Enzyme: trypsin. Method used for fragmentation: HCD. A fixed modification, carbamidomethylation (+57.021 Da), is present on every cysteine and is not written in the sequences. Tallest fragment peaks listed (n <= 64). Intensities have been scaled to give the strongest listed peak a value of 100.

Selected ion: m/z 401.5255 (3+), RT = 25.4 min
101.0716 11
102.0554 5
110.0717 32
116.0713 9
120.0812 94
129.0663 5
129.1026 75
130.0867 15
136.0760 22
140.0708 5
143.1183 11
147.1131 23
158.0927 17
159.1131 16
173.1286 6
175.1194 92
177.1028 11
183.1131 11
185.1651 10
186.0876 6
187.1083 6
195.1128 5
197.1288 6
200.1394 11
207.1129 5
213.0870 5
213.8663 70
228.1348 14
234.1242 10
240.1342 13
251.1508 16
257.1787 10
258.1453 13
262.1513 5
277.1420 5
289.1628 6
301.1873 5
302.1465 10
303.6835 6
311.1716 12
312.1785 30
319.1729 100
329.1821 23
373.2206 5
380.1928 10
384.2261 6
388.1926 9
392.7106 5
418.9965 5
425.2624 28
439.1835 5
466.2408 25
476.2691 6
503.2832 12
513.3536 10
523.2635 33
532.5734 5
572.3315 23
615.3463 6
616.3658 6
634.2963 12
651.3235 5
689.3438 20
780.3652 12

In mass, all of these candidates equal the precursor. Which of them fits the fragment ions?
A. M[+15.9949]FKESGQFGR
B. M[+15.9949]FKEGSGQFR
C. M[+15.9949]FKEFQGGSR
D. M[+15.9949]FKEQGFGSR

D, that is, M[+15.9949]FKEQGFGSR. For the b and y ions, the match counts are 3 for A, 3 for B, 5 for C and 7 for D.

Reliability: almost certain
Peak identities:
101.07	immonium Q
102.06	immonium E
120.08	immonium F
158.09	y1-NH3
175.12	y1
262.15	y2
302.15	y3-NH3
319.17	y3
380.19	precursor-CH4SO^3+
466.24	y4
523.26	y5
634.30	y6-NH3
651.32	y6
780.37	y7